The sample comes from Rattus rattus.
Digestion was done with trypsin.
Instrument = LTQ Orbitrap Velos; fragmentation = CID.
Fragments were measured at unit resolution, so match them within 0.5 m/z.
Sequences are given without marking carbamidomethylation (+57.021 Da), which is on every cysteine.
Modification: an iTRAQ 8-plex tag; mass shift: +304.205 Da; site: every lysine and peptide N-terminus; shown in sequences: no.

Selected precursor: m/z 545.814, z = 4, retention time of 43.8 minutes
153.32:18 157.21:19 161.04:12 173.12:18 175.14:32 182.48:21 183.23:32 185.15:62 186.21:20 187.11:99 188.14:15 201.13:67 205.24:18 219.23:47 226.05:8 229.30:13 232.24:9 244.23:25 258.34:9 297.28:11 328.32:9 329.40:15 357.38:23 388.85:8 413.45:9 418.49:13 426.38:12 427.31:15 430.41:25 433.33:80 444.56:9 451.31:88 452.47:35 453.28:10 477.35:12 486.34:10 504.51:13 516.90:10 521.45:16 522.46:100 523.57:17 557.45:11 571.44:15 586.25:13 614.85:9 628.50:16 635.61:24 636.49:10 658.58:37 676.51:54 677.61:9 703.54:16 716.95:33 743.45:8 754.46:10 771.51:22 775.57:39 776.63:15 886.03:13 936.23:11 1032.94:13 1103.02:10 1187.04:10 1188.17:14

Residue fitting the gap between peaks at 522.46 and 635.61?
The gap comes to 113.15. The residue that fits is leucine or isoleucine (L/I), residue mass 113.08.

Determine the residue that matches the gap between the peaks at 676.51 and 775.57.
A residue mass of 99.07, that of valine (V), matches the observed gap of 99.06.

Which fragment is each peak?
451.31,y1
522.46,y2
635.61,y3
703.54,y11^2
433.33,b1
676.51,b3
775.57,b4
716.95,b11^2
504.51,y2-18
452.47,y1+i
523.57,y2+i
636.49,y3+i
677.61,b3+i
776.63,b4+i

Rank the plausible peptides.
QDQVLDVSGADILAK 0.98

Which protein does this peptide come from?
Monoacylglycerol lipase ABHD6 (Abhd6, Q5XI64, Rattus norvegicus), residues 277 to 291.

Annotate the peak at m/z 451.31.
m/z 451.31 represents y1, namely the last residue (K), charge 1+.

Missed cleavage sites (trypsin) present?
Count: 0.